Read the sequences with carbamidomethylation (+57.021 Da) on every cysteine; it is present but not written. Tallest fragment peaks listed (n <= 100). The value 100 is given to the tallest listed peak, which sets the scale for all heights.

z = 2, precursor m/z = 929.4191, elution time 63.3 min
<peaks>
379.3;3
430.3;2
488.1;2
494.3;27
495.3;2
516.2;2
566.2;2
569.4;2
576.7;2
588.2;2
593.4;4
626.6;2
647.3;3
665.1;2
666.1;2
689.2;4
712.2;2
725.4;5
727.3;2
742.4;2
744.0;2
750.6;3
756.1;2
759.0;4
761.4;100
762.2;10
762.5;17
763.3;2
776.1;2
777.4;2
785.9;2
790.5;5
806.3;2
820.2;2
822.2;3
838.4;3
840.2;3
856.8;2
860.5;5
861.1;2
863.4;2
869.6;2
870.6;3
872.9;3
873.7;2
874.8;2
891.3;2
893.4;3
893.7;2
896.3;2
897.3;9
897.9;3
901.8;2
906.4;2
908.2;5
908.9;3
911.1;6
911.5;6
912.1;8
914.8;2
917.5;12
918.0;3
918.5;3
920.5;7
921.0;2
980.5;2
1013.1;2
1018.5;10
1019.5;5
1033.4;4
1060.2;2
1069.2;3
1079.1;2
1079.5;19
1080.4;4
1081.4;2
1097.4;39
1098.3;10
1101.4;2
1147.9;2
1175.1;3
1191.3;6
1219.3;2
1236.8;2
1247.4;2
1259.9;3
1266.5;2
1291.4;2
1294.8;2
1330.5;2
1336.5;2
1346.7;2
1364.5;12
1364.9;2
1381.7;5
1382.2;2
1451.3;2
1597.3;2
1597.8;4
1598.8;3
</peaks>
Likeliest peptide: LM[Oxidation]SESM[Oxidation]ETGVPAVSMTR (very strong, 99%)
Mods: oxidation on M2 and oxidation on M6
Theoretical neutral mass: 1856.8318 Da
Mass error: -4.4 ppm
Bond coverage: 9 of 16
Protein: AAA domain-containing protein (AB1Y20_020639, A0AB34JVR8)
Location: 445-461
Taxon: Prymnesium parvum
Matched peaks: y4 494.3, y4 13C 495.3, y5 593.4, y6-NH3 647.3, y7 761.4, b7 840.2, y8 860.5, y16²⁺ 872.9, y9 917.5, precursor-H2O²⁺ 920.5, b9-H2O 980.5, y10 1018.5, y10 13C 1019.5, b10-H2O 1079.5, b10-H2O 13C 1080.4, b10 1097.4, b10 13C 1098.3, b13 1364.5, y13 1381.7, y15 1597.8, y15 13C 1598.8

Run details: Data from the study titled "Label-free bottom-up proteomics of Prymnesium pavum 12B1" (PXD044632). The sample was obtained from Prymnesium parvum. Sample conditions: strain: 12B1; material: lyophilized cell pellet; extract: tryptic peptides (urea/SDS lysate). The peptides result from digestion with trypsin. The fragmentation method was CID, and the measurements were made on Orbitrap Fusion. MS2 resolution: low (0.5 m/z tolerance).